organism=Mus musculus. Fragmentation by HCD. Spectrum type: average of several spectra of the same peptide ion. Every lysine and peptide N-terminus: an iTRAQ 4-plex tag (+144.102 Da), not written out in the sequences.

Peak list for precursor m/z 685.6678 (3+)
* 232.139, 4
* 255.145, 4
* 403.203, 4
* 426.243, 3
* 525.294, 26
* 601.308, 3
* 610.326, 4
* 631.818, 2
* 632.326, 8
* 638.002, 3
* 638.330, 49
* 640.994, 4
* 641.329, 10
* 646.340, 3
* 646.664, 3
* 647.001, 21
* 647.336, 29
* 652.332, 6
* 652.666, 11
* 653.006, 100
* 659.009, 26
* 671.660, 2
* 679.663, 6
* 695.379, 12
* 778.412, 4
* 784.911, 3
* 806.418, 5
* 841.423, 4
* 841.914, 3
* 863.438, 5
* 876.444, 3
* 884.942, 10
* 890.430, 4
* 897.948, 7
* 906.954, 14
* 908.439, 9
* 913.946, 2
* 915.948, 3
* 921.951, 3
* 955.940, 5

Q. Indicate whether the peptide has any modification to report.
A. Yes, report phosphorylation on S8.

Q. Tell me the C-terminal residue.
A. Arginine, i.e. R.

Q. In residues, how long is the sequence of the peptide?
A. Length: 17 residues.

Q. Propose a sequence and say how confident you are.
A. SNGPTHTS[Phospho]PTRPTPQPR
Confidence in the match: 0.85
Other candidates: SNGPTHT[Phospho]SPTRPTPQPR (0.15)

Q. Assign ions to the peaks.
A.
  653.006 p-H3PO4+++
  525.294 y9++
  695.379 y6
  908.439 b8-H3PO4
  679.663 p-H2O+++
  806.418 y15-H3PO4++
  863.438 y16-H3PO4++
  610.326 y11-H3PO4++
  403.203 b3
  255.145 y2-NH3
  232.139 b1
  426.243 y7++
  601.308 b5
  631.818 b11-H3PO4++

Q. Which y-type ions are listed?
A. y6, y7 and y9.

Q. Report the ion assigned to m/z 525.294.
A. m/z 525.294 is y9++: the last 9 residues (PTRPTPQPR), charge 2+.

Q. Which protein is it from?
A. Palmdelphin (Palmd, Q9JHU2), residues 314 to 330.

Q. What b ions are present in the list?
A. b1, b3 and b5.